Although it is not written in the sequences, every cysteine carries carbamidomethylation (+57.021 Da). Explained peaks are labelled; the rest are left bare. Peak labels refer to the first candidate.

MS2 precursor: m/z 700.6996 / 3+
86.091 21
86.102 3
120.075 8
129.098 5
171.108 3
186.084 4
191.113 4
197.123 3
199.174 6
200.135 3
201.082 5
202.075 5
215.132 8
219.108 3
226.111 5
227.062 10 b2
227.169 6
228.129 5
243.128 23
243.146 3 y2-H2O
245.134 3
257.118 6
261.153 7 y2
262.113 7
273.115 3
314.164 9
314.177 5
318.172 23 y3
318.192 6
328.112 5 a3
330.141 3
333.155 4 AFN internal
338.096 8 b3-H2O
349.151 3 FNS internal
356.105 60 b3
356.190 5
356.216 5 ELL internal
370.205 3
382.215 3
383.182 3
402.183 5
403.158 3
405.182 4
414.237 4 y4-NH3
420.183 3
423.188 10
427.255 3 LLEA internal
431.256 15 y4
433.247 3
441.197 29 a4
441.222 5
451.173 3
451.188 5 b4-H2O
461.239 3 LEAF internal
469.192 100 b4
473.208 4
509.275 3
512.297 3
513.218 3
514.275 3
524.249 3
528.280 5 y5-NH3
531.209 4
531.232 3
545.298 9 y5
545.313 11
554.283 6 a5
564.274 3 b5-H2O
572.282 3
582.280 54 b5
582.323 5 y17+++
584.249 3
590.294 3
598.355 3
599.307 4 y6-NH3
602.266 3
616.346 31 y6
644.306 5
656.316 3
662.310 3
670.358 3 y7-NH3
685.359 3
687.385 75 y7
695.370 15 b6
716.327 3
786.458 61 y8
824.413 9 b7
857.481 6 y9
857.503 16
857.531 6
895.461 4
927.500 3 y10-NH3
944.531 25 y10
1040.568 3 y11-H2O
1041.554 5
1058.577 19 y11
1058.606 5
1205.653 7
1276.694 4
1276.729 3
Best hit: [Gln->pyro-Glu]-QDELLLEAFNSAVAANIGNK (prob. 0.99)
Calculated monoisotopic mass: 2099.0535 Da | Share of listed intensity explained: 66% | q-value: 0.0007 | Precursor neutral mass: 2099.077 Da

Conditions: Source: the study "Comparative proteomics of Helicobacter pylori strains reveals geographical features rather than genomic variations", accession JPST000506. Conditions of this sample: organism: Helicobacter pylori. Proteins were proteolysed with trypsin.